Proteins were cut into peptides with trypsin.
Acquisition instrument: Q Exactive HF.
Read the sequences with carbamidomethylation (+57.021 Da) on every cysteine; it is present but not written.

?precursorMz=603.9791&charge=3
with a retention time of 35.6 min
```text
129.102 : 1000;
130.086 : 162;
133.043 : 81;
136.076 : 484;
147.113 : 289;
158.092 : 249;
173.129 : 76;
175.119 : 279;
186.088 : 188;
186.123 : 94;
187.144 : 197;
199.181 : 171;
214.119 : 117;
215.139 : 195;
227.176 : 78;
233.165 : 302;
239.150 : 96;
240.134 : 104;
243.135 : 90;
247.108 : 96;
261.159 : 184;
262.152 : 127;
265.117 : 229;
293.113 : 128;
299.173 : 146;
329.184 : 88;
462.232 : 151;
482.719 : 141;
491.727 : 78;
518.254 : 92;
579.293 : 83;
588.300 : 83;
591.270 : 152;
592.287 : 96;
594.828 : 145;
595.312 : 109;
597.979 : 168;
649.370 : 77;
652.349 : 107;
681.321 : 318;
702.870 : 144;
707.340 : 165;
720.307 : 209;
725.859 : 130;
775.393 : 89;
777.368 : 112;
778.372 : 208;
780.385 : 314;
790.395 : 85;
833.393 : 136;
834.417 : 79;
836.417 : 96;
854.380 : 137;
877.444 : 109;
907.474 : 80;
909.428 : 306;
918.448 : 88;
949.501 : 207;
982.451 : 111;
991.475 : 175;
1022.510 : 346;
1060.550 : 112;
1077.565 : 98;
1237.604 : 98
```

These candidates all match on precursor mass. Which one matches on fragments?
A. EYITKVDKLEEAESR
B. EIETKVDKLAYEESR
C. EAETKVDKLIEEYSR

A fits best.

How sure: secure
Peak labels: 136.076 imm(Y) | 158.092 y1-NH3 | 175.119 y1 | 262.152 y2 | 265.117 a2 | 293.113 b2 | 462.232 y4 | 579.293 y10-H2O++ | 588.300 y10++ | 591.270 y5 | 597.979 precursor-H2O+++ | 652.349 y11++ | 702.870 y12++ | 720.307 y6 | 833.393 y7